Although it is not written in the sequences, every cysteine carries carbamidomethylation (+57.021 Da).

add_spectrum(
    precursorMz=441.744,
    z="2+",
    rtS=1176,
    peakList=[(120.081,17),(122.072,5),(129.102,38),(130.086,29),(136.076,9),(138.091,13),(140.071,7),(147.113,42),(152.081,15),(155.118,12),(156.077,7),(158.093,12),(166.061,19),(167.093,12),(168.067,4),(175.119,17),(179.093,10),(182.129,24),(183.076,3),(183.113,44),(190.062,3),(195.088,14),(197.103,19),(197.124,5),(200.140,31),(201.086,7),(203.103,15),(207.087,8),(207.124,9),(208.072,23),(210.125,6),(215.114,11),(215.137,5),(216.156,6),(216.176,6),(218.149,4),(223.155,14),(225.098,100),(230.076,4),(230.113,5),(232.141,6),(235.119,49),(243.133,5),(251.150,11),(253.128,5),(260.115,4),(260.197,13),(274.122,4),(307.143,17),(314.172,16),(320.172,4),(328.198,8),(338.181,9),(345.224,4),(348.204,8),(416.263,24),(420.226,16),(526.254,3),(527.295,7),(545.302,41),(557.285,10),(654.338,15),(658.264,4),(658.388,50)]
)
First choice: SHIEAIGR, probability 99%
Modified residues: none
Elemental formula: C37H63N13O12
Cleavages seen: 6 of 7
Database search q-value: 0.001
From protein: Ribonuclease E (rne, B4ETC0)
Species: Proteus mirabilis
Order not fixed by the main ion series: S1-H2
Peaks accounted for:
  158.093 y1-NH3
  175.119 y1
  197.103 a2
  207.087 b2-H2O
  215.114 y2-NH3
  225.098 b2
  232.141 y2
  314.172 int IEA
  320.172 b3-H2O
  328.198 y3-NH3
  338.181 b3
  345.224 y3
  416.263 y4
  527.295 y5-H2O
  545.302 y5
  658.388 y6

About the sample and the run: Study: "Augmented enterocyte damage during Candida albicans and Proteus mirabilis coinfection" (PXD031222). Organisms in this study: Candida albicans and Proteus mirabilis HI4320. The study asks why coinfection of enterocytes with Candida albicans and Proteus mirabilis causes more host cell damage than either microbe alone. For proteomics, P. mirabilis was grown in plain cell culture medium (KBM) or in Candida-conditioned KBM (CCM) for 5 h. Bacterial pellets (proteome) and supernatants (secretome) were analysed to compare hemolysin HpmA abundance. Recorded for this sample: strain: HI4320; medium: KBM cell culture medium; treatment: none (unconditioned medium); time: 5 h. Enzymatic digestion was performed using trypsin. MS used: Q Exactive HF.